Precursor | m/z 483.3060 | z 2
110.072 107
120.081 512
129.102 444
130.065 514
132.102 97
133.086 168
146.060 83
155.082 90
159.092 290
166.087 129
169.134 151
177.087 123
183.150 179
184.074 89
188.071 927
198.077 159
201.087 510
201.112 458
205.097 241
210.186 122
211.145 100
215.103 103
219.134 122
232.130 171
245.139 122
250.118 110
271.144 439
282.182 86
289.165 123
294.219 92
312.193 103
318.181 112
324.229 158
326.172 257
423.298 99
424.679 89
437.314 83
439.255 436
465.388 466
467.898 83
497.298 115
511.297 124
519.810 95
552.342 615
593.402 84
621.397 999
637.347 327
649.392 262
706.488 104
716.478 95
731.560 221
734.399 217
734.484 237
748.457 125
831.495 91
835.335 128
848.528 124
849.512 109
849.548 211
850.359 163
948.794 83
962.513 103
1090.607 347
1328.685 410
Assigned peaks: 232.130 (y2 +NV), 211.145 (b2 +LP), 324.229 (b3 +L), 621.397 (b6 +TPV), 734.484 (b7 +I), 848.528 (b8 +N), 215.103 (y2-NH3), 716.478 (b7-H2O), 831.495 (b8-NH3), 183.150 (a2), 593.402 (a6), 706.488 (a7)
Best hit: LPLTPVINV
Chance of being right: 95%
Runners-up: none
Monoisotopic mass: 964.5957 Da
Precursor mass error: +1.8 ppm
Intensity explained: 17%
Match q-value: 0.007
Protein match: Storkhead-box protein 1 (STOX1, Q6ZVD7)
Residues: 981-989
Species: Homo sapiens
Residues whose order the peaks leave open: L1-P2, T4-V6

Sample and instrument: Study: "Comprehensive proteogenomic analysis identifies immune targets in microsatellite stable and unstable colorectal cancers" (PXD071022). Organism(s): Homo sapiens. Sample conditions: material: primary tumor tissue (colon); clinical group: colorectal adenocarcinoma; extract: HLA class I peptides (W6/32 immunoprecipitation). Keep in mind that nobody digested this sample with a protease before measuring it. The data come from Orbitrap Ascend.